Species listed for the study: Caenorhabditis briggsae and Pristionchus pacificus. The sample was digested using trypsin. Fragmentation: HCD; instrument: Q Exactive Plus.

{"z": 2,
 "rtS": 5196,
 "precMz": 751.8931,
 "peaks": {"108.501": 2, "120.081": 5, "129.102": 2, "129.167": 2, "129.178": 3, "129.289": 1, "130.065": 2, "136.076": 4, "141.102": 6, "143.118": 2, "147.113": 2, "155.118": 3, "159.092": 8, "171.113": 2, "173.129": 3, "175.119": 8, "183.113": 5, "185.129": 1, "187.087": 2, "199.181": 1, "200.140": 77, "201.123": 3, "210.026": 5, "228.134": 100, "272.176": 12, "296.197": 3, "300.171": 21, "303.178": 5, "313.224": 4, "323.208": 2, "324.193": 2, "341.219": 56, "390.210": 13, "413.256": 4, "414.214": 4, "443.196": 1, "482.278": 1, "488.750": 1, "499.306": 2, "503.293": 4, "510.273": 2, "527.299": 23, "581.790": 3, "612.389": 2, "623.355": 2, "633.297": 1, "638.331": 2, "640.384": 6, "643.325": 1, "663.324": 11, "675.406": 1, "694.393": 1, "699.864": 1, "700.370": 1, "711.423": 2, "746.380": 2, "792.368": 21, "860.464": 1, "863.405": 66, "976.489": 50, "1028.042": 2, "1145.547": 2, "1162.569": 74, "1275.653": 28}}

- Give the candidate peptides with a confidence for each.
  1. NIIWIAEC(+57.02)ISQR	0.99

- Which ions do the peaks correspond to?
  {"159.092": "immonium W", "173.129": "int. IS-CO", "175.119": "y1", "183.113": "int. IS-H2O", "185.129": "int. IA", "200.140": "a2", "201.123": "int. IS", "228.134": "b2", "272.176": "int. IW-CO", "300.171": "int. IW", "303.178": "y2", "313.224": "a3", "323.208": "b3-H2O", "324.193": "b3-NH3", "341.219": "b3", "390.210": "y3", "413.256": "int. IIW", "488.750": "y8^2+", "499.306": "a4", "503.293": "y4", "510.273": "b4-NH3", "527.299": "b4", "581.790": "y9^2+", "612.389": "a5", "623.355": "b5-NH3", "638.331": "y10^2+", "640.384": "b5", "663.324": "y5", "694.393": "b6-NH3", "711.423": "b6", "792.368": "y6", "863.405": "y7", "976.489": "y8", "1145.547": "y9-NH3", "1162.569": "y9", "1275.653": "y10"}

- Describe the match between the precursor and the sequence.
  Theoretical m/z 751.8928; mass error +0.3 ppm.

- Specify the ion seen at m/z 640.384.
  Peak at m/z 640.384, assigned b5: the first 5 residues (NIIWI), charge 1+.

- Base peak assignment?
  The annotation at m/z 228.134 is b2, which stands for the first 2 residues (NI), charge 1+.